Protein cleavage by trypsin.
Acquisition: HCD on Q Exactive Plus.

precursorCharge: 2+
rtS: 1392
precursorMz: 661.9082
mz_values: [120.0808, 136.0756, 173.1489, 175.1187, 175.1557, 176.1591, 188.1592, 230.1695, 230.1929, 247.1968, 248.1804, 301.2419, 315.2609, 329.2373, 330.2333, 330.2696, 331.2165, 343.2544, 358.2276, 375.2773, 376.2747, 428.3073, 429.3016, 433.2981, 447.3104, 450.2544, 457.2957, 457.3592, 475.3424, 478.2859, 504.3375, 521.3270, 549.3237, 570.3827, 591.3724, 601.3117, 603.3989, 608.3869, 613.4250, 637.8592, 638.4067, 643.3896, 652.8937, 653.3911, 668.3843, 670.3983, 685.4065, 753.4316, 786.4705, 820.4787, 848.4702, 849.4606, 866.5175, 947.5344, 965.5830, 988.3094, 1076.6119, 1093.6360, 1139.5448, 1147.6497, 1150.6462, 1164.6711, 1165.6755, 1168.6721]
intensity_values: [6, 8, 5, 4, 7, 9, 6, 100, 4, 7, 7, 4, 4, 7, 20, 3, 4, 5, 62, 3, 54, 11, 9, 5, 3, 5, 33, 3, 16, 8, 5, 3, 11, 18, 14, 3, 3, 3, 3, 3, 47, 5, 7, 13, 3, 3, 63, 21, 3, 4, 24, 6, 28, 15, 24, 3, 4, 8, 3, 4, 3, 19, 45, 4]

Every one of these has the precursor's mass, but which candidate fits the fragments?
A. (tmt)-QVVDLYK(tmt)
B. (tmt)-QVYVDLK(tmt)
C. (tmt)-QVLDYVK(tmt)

C
Number of matched b and y ions: 6 for A, 6 for B and 12 for C.

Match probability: 0.99
What each peak is: 230.1695 tag ion, 685.4065 b4, 358.2276 b1, 376.2747 y1, 638.4067 y3, 457.2957 b2, 866.5175 y5, 965.5830 y6, 848.4702 b5, 753.4316 y4, 330.2333 a1, 570.3827 b3, 475.3424 y2, 947.5344 b6, 653.3911 prec-NH3++, 429.3016 a2, 136.0756 imm. Y, 820.4787 a5, 668.3843 b4-NH3